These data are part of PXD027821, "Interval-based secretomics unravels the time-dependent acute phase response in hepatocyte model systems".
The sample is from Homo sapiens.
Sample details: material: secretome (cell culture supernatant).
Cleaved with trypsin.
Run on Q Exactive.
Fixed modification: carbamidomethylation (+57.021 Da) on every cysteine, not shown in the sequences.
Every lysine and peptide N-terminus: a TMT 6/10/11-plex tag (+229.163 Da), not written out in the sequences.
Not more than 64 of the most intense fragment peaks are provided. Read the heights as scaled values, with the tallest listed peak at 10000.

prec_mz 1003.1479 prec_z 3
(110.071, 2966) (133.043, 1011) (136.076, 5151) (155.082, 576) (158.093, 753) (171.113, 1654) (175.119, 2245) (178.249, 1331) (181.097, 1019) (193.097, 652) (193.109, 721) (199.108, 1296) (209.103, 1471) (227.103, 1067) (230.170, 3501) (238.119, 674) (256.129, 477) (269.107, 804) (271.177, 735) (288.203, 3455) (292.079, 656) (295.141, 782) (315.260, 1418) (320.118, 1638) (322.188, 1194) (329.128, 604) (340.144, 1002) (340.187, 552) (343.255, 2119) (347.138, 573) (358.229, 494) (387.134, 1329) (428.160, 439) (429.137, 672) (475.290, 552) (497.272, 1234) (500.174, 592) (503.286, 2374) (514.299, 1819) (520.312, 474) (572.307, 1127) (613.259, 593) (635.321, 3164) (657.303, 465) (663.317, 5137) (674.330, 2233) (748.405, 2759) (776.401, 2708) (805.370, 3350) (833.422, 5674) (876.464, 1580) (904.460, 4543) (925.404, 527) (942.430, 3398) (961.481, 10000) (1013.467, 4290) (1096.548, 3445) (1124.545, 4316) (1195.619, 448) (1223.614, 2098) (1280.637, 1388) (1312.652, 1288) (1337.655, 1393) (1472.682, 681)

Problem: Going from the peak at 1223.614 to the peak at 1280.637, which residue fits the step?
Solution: The gap comes to 57.023. The residue that fits is glycine (G), residue mass 57.021.

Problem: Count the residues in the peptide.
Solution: Peptide length = 25 residues.

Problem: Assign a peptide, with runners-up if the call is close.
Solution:
* ICCIGAGYVGGPTCSVIAHMCPEIR | 99%

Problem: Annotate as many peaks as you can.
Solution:
m/z 961.481: b(7)
m/z 833.422: b(5)
m/z 136.076: immonium Y
m/z 663.317: b(3)
m/z 904.460: b(6)
m/z 1124.545: b(8)
m/z 1013.467: y(8)
m/z 230.170: whole tag
m/z 288.203: y(2)
m/z 1096.548: a(8)
m/z 942.430: y(7)
m/z 805.370: y(6)
m/z 635.321: a(3)
m/z 110.071: immonium H
m/z 748.405: a(4)
m/z 776.401: b(4)
m/z 503.286: b(2)
m/z 175.119: y(1)
m/z 674.330: y(5)
m/z 343.255: b(1)
m/z 1223.614: b(9)
m/z 514.299: y(4)
m/z 171.113: IG internal
m/z 876.464: a(6)
m/z 209.103: AH internal
m/z 315.260: a(1)
m/z 1337.655: b(11)
m/z 1280.637: b(10)
m/z 387.134: CPE internal
m/z 199.108: PT internal
m/z 1312.652: y(11)
m/z 497.272: y(4)-17
m/z 322.188: IAH internal
m/z 227.103: PE internal
m/z 181.097: PT-18 internal
m/z 133.043: immonium C(cam)
m/z 340.144: AHM internal
m/z 269.107: HM internal
m/z 158.093: y(1)-17
m/z 271.177: y(2)-17
m/z 1472.682: y(12)
m/z 238.119: GPT-18 internal
m/z 429.137: HMC internal
m/z 292.079: MC internal
m/z 329.128: CSV-18 internal
m/z 500.174: AHMC internal
m/z 155.082: GP internal
m/z 347.138: CSV internal
m/z 340.187: PEI internal
m/z 475.290: a(2)
m/z 925.404: y(7)-17
m/z 256.129: GPT internal
m/z 657.303: y(5)-17
m/z 1195.619: a(9)

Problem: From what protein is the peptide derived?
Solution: UDP-glucose 6-dehydrogenase (UGDH, O60701), residues 7 to 31.